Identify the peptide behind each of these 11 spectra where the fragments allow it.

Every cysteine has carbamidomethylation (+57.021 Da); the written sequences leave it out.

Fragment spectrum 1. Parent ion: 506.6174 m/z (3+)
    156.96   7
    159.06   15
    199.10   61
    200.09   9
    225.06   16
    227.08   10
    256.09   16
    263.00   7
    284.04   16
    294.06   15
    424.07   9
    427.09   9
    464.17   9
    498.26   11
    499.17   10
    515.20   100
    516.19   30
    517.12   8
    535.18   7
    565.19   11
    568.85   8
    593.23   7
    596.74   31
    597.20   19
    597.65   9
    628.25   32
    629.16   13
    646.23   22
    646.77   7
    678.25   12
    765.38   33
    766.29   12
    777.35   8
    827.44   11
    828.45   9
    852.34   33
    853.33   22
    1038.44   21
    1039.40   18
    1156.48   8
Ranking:
1) LIVGPWSHIPWGR: very strong
Modified residues: none; Molecular formula: C74H108N20O15; Precursor mass error: +0.0 ppm; Matched intensity: 67%; Precursor neutral mass: 1516.830 Da
Fragment annotation: 515.20 [y4], 628.25 [y5 +I], 765.38 [y6 +H], 256.09 [y6+++], 852.34 [y7 +S], 427.09 [y7++], 1038.44 [y8 +W], 596.74 [y10++ +GP], 646.23 [y11++ +V], 227.08 [b2 +LI], 156.96 [y1-H2O], 498.26 [y4-NH3], 199.10 [a2], 159.06 [imm W], 516.19 [y4 isotope], 629.16 [y5 isotope], 766.29 [y6 isotope], 853.33 [y7 isotope]

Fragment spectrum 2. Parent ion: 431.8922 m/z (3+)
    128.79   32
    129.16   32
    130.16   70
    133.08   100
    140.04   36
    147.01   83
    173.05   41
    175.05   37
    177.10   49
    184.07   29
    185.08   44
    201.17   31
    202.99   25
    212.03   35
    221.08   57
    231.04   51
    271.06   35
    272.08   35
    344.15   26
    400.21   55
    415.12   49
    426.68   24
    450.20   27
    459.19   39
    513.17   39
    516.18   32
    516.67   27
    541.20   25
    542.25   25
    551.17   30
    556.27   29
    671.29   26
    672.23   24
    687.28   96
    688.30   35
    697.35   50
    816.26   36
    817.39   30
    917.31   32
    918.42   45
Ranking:
1) QTFTEMRPGVK: very strong
Modified residues: none; Molecular formula: C56H92N16O17S; Precursor mass error: +0.0 ppm; Matched intensity: 28%; Precursor neutral mass: 1292.655 Da
Fragment annotation: 147.01 [y1 +K], 400.21 [y4 +PGV], 556.27 [y5 +R], 687.28 [y6 +M], 344.15 [y6++], 816.26 [y7 +E], 917.31 [y8 +T], 459.19 [y8++], 450.20 [a4 or y8-H2O++], 688.30 [y6 isotope]

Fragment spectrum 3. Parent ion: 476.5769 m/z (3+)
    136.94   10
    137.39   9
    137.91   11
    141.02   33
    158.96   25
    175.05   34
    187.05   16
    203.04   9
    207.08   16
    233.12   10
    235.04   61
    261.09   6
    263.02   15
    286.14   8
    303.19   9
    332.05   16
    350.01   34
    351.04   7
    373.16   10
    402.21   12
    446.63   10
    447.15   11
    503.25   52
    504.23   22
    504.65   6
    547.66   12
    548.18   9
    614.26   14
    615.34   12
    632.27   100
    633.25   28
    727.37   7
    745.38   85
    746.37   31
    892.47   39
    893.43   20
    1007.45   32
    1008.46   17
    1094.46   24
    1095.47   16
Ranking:
1) ADFSDFLETVKR: very strong
Modified residues: none; Molecular formula: C64H98N16O21; Precursor mass error: -0.3 ppm; Matched intensity: 67%; Precursor neutral mass: 1426.709 Da
Fragment annotation: 175.05 [y1 +R], 303.19 [y2 +K], 402.21 [y3 +V], 503.25 [y4 +T], 632.27 [y5 +E], 745.38 [y6 +L], 373.16 [y6++], 892.47 [y7 +F], 446.63 [y7++], 1007.45 [y8 +D], 1094.46 [y9 +S], 547.66 [y9++], 187.05 [b2 +AD], 286.14 [y2-NH3], 614.26 [y5-H2O], 727.37 [y6-H2O], 158.96 [a2], 633.25 [y5 isotope], 746.37 [y6 isotope], 893.43 [y7 isotope], 1008.46 [y8 isotope], 1095.47 [y9 isotope]

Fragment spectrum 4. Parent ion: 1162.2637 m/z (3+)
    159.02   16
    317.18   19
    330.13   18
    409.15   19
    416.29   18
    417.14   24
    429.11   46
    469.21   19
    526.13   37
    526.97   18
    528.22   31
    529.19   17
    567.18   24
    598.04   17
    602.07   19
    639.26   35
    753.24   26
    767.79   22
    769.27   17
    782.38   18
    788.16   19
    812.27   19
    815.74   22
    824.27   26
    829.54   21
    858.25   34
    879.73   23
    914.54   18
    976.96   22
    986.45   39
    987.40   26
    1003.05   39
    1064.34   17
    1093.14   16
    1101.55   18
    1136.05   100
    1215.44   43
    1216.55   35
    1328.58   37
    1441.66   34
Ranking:
1) ATIDSLLNASSQM[Oxidation]GIPLWEIINDQASVNALAGR: weak
Precursor neutral mass: 3483.769 Da
Fragment annotation: 416.29 [y4], 858.25 [y9], 1101.55 [y11 +DQ], 1215.44 [y12 +N], 1328.58 [y13 +I], 1441.66 [y14 +I], 1136.05 [b21++], 469.21 [y5-H2O], 769.27 [y8-H2O], 986.45 [y10 or b10], 159.02 [imm W], 1216.55 [y12 isotope]

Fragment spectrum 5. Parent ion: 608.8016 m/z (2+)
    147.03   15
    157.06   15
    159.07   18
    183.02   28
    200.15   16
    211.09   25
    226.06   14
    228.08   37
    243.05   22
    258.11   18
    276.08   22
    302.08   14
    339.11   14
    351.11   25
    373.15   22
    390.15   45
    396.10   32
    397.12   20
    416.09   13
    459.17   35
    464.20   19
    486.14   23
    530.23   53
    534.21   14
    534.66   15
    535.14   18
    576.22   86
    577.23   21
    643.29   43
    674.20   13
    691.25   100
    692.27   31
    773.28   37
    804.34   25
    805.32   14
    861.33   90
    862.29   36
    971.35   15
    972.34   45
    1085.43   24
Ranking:
1) LNQGIDWNEK: very strong
Modified residues: none; Molecular formula: C53H81N15O18; Precursor mass error: +0.2 ppm; Matched intensity: 67%; Precursor neutral mass: 1215.589 Da
Fragment annotation: 147.03 [y1 +K], 276.08 [y2 +E], 390.15 [y3 +N], 576.22 [y4 +W], 691.25 [y5 +D], 804.34 [y6 +I], 861.33 [y7 +G], 228.08 [b2 +LN], 258.11 [y2-H2O], 373.15 [y3-NH3], 674.20 [y5-NH3], 971.35 [y8-H2O], 972.34 [y8-NH3], 486.14 [y8-H2O++], 1085.43 [y9-H2O], 211.09 [b2-NH3], 339.11 [b3-NH3], 396.10 [b4-NH3], 200.15 [a2], 159.07 [imm W], 577.23 [y4 isotope], 692.27 [y5 isotope], 805.32 [y6 isotope], 862.29 [y7 isotope]

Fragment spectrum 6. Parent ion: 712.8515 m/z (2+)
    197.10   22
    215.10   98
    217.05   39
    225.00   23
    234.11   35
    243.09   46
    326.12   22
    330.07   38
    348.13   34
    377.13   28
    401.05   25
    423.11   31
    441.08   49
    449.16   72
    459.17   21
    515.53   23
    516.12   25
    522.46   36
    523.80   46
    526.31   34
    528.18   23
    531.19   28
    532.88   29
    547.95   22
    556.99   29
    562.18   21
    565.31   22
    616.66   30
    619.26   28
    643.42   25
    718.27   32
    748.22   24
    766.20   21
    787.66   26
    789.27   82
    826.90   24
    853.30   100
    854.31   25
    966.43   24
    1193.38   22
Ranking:
1) ELTDISM[Oxidation]GLTNSK: very strong
Modified residues: oxidation on M7; Molecular formula: C58H101N15O24S; Precursor mass error: +1.4 ppm; Matched intensity: 49%; Precursor neutral mass: 1423.688 Da
Fragment annotation: 234.11 [y2 +SK], 348.13 [y3 +N], 449.16 [y4 +T], 562.18 [y5 +L], 619.26 [y6 +G], 766.20 [y7 +M[Oxidation]], 853.30 [y8 +S], 966.43 [y9 +I], 243.09 [b2 +EL], 459.17 [b4 +TD], 217.05 [y2-NH3], 748.22 [y7-H2O], 225.00 [b2-H2O], 326.12 [b3-H2O], 441.08 [b4-H2O], 215.10 [a2], 854.31 [y8 isotope]

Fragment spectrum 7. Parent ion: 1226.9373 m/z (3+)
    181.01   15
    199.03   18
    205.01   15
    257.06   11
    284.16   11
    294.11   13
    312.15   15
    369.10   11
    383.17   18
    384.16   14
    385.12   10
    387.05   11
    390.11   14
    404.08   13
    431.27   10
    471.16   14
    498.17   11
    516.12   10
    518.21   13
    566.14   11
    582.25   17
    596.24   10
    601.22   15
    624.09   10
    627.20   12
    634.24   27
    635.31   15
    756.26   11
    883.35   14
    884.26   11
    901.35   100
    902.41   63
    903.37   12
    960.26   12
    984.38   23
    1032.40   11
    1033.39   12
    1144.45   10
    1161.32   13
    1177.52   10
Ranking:
1) GM[Oxidation]FPTIAAQIVDNAPYEKVEDVLEMPGLTEEQK: weak
Precursor neutral mass: 3677.790 Da
Fragment annotation: 404.08 [y3 +EQK], 634.24 [y5 +TE], 901.35 [y8 +PGL], 1032.40 [y9 +M], 1161.32 [y10 +E], 205.01 [b2 +GM[Oxidation]], 257.06 [y2-H2O], 387.05 [y3-NH3], 516.12 [y4-NH3], 883.35 [y8-H2O], 635.31 [y5 isotope], 902.41 [y8 isotope]

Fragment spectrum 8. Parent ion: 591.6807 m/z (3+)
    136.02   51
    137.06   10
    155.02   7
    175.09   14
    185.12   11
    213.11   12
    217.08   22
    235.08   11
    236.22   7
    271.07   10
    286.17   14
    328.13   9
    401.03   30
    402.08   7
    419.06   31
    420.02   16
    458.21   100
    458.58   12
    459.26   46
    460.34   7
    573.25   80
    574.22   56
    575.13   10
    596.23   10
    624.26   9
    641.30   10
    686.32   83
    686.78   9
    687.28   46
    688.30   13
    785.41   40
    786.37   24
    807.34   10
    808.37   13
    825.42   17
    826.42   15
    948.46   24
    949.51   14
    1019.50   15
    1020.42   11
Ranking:
1) LVAQQTLAYVLDGILR: very strong
Modified residues: none; Molecular formula: C81H137N21O23; Precursor mass error: +0.4 ppm; Matched intensity: 62%; Precursor neutral mass: 1772.020 Da
Fragment annotation: 175.09 [y1 +R], 401.03 [y3 +IL], 458.21 [y4 +G], 573.25 [y5 +D], 686.32 [y6 +L], 785.41 [y7 +V], 948.46 [y8 +Y], 1019.50 [y9 +A], 213.11 [b2 +LV], 641.30 [b6], 825.42 [b8 +LA], 686.78 [b13++], 271.07 [y2-NH3], 624.26 [b6-NH3], 808.37 [b8-NH3], 185.12 [a2], 136.02 [imm Y], 402.08 [y3 isotope], 786.37 [y7 isotope], 949.51 [y8 isotope], 1020.42 [y9 isotope]

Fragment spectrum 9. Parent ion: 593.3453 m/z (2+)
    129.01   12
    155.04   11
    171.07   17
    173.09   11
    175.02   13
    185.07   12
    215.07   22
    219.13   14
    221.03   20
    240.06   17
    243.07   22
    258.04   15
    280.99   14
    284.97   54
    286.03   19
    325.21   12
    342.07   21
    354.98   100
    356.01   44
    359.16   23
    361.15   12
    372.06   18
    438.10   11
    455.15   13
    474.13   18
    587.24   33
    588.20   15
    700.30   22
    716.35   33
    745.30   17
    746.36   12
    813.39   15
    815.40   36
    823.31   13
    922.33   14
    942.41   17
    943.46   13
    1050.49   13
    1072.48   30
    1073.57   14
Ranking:
1) IGSIVNQIVDK: very strong
Modified residues: none; Molecular formula: C52H92N14O17; Precursor mass error: -0.4 ppm; Matched intensity: 27%; Precursor neutral mass: 1184.676 Da
Fragment annotation: 361.15 [y3 +VDK], 474.13 [y4 +I], 716.35 [y6 +NQ], 359.16 [y6++], 815.40 [y7 +V], 1072.48 [y10 +GSI], 171.07 [b2 +IG], 258.04 [b3 +S], 129.01 [y1-H2O], 240.06 [b3-H2O], 1073.57 [y10 isotope]

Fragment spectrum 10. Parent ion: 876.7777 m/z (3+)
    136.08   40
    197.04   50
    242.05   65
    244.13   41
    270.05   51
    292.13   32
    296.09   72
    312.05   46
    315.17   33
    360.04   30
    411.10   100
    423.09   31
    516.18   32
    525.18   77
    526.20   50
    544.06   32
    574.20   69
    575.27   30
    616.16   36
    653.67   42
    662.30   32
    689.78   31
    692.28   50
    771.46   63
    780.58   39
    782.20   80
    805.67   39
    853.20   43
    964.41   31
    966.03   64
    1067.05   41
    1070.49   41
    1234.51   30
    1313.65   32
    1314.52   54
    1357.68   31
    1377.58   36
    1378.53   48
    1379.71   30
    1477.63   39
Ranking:
1) SSLQYVDPVVYPDM[Oxidation]GIWHPLAPK: weak
Precursor neutral mass: 2627.311 Da
Fragment annotation: 244.13 [y2 +PK], 315.17 [y3 +A], 525.18 [y5 +PL], 662.30 [y6 +H], 1377.58 [y12], 689.78 [y12++], 136.08 [imm Y]

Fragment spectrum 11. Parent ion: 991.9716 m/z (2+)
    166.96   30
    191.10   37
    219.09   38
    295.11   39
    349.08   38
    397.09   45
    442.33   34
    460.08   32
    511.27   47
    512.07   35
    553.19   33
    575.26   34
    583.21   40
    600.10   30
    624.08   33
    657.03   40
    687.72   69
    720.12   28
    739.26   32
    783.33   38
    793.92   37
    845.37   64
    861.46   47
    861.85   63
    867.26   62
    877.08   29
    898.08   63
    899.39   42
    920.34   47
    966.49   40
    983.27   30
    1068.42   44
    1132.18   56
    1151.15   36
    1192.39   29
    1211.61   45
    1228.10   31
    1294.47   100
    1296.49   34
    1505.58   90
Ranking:
1) FAGTTPNPEAVDSLFSSDK: very strong
Modified residues: none; Molecular formula: C87H131N21O32; Precursor mass error: +0.9 ppm; Matched intensity: 28%; Precursor neutral mass: 1981.929 Da
Fragment annotation: 349.08 [y3 +SDK], 583.21 [y5 +FS], 783.33 [y7 +SL], 1068.42 [y10 +AVD], 1294.47 [y12 +PE], 1505.58 [y14 +PN], 219.09 [b2 +FA], 575.26 [b6], 460.08 [b5-H2O], 191.10 [a2]

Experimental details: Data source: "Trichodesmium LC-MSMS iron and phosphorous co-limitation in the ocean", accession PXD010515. The analysed material came from Trichodesmium erythraeum IMS101. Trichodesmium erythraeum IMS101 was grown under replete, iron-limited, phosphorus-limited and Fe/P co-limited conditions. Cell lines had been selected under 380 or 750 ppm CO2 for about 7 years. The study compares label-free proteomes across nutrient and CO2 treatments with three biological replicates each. Experimental condition: strain: IMS101. The proteins underwent trypsin digestion. Source instrument: Orbitrap Fusion. MS2 resolution: low (0.5 m/z tolerance).